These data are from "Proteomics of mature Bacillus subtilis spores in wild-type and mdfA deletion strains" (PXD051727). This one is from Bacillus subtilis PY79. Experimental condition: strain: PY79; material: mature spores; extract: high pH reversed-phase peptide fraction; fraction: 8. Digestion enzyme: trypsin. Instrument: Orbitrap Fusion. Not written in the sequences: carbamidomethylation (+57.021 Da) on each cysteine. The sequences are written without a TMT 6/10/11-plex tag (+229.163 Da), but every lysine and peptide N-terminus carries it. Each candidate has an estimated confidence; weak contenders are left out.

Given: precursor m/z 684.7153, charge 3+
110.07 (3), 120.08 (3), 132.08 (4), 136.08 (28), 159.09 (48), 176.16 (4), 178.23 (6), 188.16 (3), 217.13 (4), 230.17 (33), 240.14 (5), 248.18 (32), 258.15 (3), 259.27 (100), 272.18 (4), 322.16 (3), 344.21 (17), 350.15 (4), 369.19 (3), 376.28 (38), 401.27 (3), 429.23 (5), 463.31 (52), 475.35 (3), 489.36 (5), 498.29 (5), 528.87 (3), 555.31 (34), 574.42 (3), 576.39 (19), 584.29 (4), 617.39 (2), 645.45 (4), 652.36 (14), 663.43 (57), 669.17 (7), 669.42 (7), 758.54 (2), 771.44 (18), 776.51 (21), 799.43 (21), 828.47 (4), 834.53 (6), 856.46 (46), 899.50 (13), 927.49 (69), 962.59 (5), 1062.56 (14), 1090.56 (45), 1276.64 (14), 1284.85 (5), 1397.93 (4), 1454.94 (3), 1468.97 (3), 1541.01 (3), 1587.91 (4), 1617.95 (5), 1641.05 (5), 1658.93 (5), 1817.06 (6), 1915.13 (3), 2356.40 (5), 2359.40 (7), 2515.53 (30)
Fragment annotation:
- immonium F, 120.08
- immonium Y, 136.08
- immonium W, 159.09
- whole tag, 230.17
- internal YW-28, 322.16
- b1, 344.21
- internal YW, 350.15
- y1, 376.28
- y2, 463.31
- b3, 498.29
- b4, 555.31
- y3, 576.39
- b5, 652.36
- y4, 663.43
- a6, 771.44
- y5, 776.51
- b6, 799.43
- b7, 856.46
- a8, 899.50
- b8, 927.49
- y6, 962.59
- a9, 1062.56
- b9, 1090.56
- b10, 1276.64
Best match: NPGGPFGAYWLSLSK - very high
Elemental formula: C92[13C]8H148N20[15N]2O24 | Precursor error: -0.3 ppm | Backbone bonds with an ion: 13 of 14 | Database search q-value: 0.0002 | Protein: Putative L,D-transpeptidase YkuD (ykuD, O34816) | Location: 103-117 | Organism: Bacillus subtilis | Neutral mass: 2051.124 Da